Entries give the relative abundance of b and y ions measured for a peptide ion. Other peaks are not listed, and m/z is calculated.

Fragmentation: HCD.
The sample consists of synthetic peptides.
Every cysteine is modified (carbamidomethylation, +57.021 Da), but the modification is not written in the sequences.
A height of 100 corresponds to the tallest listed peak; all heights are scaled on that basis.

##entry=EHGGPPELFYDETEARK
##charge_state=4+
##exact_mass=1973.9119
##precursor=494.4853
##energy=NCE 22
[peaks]
147.113 3.5 y1, 239.606 5.8 b5^2, 288.132 5.3 b6^2, 302.674 8.8 y5^2,
337.830 1.7 y8^3, 352.654 45.8 b7^2, 367.196 10.1 y6^2, 374.251 4.3 y3,
386.852 14.8 y9^3, 409.196 32.1 b8^2, 424.547 9.3 y10^3, 424.709 12.4 y7^2,
478.204 20.7 b5, 482.730 11.9 b9^2, 499.912 24.5 y12^3, 503.294 8.8 y4,
506.241 59.4 y8^2, 564.261 2.6 b10^2, 579.775 100.0 y9^2, 604.341 7.1 y5,
615.964 2.8 y16^3, 621.775 9.3 b11^2, 636.317 47.9 y10^2, 686.296 7.4 b12^2,
700.838 10.6 y11^2, 704.300 23.0 b7, 733.384 3.7 y6, 749.365 4.9 y12^2,
817.384 13.0 b8, 848.411 4.2 y7, 964.452 1.8 b9

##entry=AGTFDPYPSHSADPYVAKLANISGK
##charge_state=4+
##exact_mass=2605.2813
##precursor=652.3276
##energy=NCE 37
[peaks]
129.066 23.7 b2, 147.113 52.5 y1, 204.134 47.4 y2, 230.114 56.3 b3,
291.166 72.3 y3, 404.250 14.3 y4, 415.758 19.8 y8^2, 451.277 11.1 y9^2,
500.811 13.1 y10^2, 518.293 33.9 y5, 557.634 19.1 y16^3, 582.343 9.6 y11^2,
586.644 11.7 y17^3, 589.330 75.6 y6, 618.995 29.2 y18^3, 630.869 77.1 y12^2,
702.414 100.0 y7, 705.701 20.0 y20^3, 767.417 31.1 y15^2, 830.509 41.8 y8,
835.947 25.3 y16^2, 879.463 10.9 y17^2, 901.547 74.0 y9, 927.989 49.0 y18^2,
1009.521 12.0 y19^2, 1260.731 39.6 y12, 1533.827 10.5 y15

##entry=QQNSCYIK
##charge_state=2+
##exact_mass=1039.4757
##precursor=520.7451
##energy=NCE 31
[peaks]
147.113 100.0 y1, 257.124 6.8 b2, 260.197 21.6 y2, 423.260 21.1 y3,
583.291 29.2 y4, 670.323 35.3 y5, 784.366 62.8 y6, 894.377 5.0 b7,
912.424 8.4 y7

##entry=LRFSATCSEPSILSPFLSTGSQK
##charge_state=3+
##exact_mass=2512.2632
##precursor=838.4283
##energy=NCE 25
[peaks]
147.113 3.2 y1, 304.156 4.9 y6^2, 362.203 2.4 y3, 419.225 5.9 y4,
482.759 48.9 y9^2, 520.273 8.3 y5, 526.275 22.3 y10^2, 575.271 3.5 b10^2,
607.305 20.4 y6, 618.788 11.7 b11^2, 675.330 17.2 b12^2, 720.389 9.9 y7,
731.401 32.9 y14^2, 775.388 20.7 b14^2, 823.914 3.0 b15^2, 836.408 6.6 b7,
839.438 96.5 y16^2, 867.457 9.3 y8, 923.440 6.5 b8, 964.510 100.0 y9,
1051.542 83.9 y10, 1052.483 76.5 b9, 1164.626 34.3 y11, 1236.568 8.3 b11,
1349.652 13.8 b12, 1461.795 10.7 y14, 1549.768 7.8 b14

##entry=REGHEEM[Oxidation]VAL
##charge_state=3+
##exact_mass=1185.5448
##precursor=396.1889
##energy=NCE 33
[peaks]
132.102 19.5 y1, 203.139 3.4 y2, 240.619 6.6 b4^2, 286.151 2.4 b2,
305.141 21.9 b5^2, 343.172 2.0 b3, 369.662 100.0 b6^2, 443.180 90.4 b7^2,
480.231 19.4 b4, 492.714 1.5 b8^2, 609.274 7.2 b5, 738.317 13.7 b6,
885.352 6.2 b7

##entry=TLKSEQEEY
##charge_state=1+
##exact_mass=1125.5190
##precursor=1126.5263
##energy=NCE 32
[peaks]
182.081 18.6 y1, 215.139 19.7 b2, 311.124 5.9 y2, 343.234 27.6 b3,
430.266 70.1 b4, 559.309 61.7 b5, 568.225 13.3 y4, 687.367 56.2 b6,
816.410 48.8 b7, 912.395 100.0 y7, 945.452 40.3 b8, 1025.479 6.0 y8

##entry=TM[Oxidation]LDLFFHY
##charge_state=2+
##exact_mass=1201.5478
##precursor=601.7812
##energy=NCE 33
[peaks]
182.081 7.2 y1, 249.090 67.8 b2, 319.140 100.0 y2, 362.174 8.8 b3,
466.208 37.2 y3, 477.201 10.2 b4, 511.244 2.5 b8^2, 551.257 3.2 y8^2,
613.277 22.4 y4, 726.361 26.6 y5, 737.354 3.9 b6, 841.388 39.6 y6,
954.472 65.9 y7, 1101.507 2.4 y8

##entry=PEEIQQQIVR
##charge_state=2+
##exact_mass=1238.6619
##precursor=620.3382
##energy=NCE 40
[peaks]
175.119 55.4 y1, 227.103 100.0 b2, 274.187 4.8 y2, 356.145 34.1 b3,
387.271 6.2 y3, 469.229 3.3 b4, 515.330 6.7 y4, 643.389 13.8 y5,
771.447 22.0 y6, 884.531 16.4 y7, 1013.574 21.1 y8, 1142.616 17.6 y9